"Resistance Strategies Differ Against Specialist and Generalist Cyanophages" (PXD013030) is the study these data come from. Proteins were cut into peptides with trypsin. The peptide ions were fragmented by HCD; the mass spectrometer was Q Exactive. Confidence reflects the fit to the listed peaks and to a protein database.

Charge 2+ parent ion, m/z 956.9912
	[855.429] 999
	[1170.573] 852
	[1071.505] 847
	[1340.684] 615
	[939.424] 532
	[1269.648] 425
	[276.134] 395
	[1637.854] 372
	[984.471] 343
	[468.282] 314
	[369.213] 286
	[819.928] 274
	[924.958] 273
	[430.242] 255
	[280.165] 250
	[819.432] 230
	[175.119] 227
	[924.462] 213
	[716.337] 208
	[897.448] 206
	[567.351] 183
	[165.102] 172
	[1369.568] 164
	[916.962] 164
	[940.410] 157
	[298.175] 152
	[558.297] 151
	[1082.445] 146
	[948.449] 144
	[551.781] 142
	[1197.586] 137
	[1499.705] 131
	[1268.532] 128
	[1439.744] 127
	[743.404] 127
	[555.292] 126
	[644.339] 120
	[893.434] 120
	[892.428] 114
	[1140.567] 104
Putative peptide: FQPTVAVVSEPAEQPASR (99%)
Modifications: none | Chemical formula: C84H133N23O28 | Matched intensity: 70% | Cleavages seen: 11 of 17 | Peptide ends: one end was not made by the enzyme | Residues whose order the peaks leave open: F1-Q2, P3-T4, P11-E13, P15-S17
Annotated peaks:
mz,ion
175.119,y1+
430.242,y4+
558.297,y5+
855.429,y8+
984.471,y9+
1071.505,y10+
1170.573,y11+
1269.648,y12+
1340.684,y13+
1439.744,y14+
1637.854,y16+
819.432,y16++
276.134,b2+
644.339,b6+
743.404,b7+
555.292,b5-H2O+
280.165,int PTV-H2O
298.175,int PTV
369.213,int PTVA
468.282,int PTVAV
567.351,int PTVAVV
819.928,y16++ isotope